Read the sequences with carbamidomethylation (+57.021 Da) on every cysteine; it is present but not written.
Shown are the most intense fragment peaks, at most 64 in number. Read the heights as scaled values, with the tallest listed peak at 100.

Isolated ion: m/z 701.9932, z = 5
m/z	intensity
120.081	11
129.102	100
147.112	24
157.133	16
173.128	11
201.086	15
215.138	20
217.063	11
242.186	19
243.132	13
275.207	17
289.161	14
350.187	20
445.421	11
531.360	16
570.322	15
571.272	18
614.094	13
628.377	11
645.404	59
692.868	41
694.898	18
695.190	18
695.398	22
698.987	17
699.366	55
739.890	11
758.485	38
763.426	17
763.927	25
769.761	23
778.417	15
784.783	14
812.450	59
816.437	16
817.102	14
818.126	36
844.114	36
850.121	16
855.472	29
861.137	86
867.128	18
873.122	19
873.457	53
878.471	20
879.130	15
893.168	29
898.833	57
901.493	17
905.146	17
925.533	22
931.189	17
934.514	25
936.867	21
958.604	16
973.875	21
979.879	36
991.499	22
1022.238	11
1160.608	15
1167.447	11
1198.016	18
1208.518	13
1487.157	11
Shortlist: {"KLAEQELIETSERVQLLHSQNTSLINQKKK": "almost certain"}
Calculated monoisotopic mass: 3504.9264 Da; Precursor mass error: +0.9 ppm; Matched intensity: 57%; Backbone bonds with an ion: 19 of 29
Assignments: 147.112 y1; 275.207 y2; 531.360 y4; 645.404 y5; 758.485 y6; 958.604 y8; 694.898 y12(2+); 763.426 y13(2+); 818.126 y21(3+); 861.137 y22(3+); 898.833 y23(3+); 1022.238 y26(3+); 242.186 b2; 570.322 b5; 699.366 b6; 350.187 b6(2+); 812.450 b7; 925.533 b8; 934.514 b16(2+); 778.417 b20(3+); 816.437 b21(3+); 850.121 b22(3+); 879.130 b23(3+); 129.102 y1-H2O; 628.377 y5-NH3; 201.086 internal AE; 215.138 internal EL-CO; 243.132 internal EL; 695.398 y12(2+) M+1; 763.927 y13(2+) M+1

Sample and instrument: Taxon: Homo sapiens. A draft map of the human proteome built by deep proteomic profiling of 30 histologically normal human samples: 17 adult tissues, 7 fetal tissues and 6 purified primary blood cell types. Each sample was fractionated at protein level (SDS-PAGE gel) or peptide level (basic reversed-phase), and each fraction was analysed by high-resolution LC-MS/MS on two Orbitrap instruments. Conditions of this sample: clinical group: histologically normal; time: fetal; material: heart; extract: basic reversed-phase peptide fractionation; method: basic reversed-phase fractionation, LTQ Orbitrap Elite; fraction: 10. Peptides were produced with trypsin as the protease. Acquired with HCD fragmentation.